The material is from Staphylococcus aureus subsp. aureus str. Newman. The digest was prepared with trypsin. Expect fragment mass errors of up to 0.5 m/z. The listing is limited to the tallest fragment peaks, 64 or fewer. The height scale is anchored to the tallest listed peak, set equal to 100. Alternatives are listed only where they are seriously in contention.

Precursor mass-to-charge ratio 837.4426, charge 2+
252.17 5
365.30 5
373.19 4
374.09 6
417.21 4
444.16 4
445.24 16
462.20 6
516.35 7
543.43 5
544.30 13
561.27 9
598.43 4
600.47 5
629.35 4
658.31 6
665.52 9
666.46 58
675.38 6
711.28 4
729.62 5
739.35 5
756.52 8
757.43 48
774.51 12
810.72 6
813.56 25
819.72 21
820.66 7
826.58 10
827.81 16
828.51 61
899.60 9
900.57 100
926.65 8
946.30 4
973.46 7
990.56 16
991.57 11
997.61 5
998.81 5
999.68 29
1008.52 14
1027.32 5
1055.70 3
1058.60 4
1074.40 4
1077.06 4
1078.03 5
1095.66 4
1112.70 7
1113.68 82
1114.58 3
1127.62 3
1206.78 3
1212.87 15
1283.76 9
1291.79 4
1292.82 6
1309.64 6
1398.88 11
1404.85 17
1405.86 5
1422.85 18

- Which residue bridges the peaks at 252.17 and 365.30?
  The distance between the peaks is 113.13, which fits the residue mass of leucine or isoleucine (L/I), 113.08.

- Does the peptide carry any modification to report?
  Yes. Modification list: a heavy SILAC label on K15.

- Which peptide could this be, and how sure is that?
  QFDAVNVSFPGFLPK(+8.01) (99%)

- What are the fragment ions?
  252.17 = y2, 365.30 = y3, 373.19 = b3-H2O, 374.09 = b3-NH3, 444.16 = b4-H2O, 445.24 = b4-NH3, 462.20 = b4, 543.43 = b5-H2O, 544.30 = b5-NH3, 561.27 = b5, 658.31 = b6-NH3, 666.46 = y6, 675.38 = b6, 756.52 = b7-H2O, 757.43 = b7-NH3, 774.51 = b7, 813.56 = y7, 828.51 = p-H2O(2+), 900.57 = y8, 990.56 = b9-H2O, 999.68 = y9, 1008.52 = b9, 1095.66 = y10-H2O, 1113.68 = y10, 1114.58 = y10 isotope, 1212.87 = y11, 1283.76 = y12, 1291.79 = b12-H2O, 1309.64 = b12, 1398.88 = y13, 1404.85 = b13-H2O, 1422.85 = b13

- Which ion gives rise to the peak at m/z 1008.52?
  The identity of the m/z 1008.52 peak is b9: the first 9 residues (QFDAVNVSF), charge 1+.

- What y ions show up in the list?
  y2, y3, y6, y7, y8, y9, y10, y11, y12 and y13.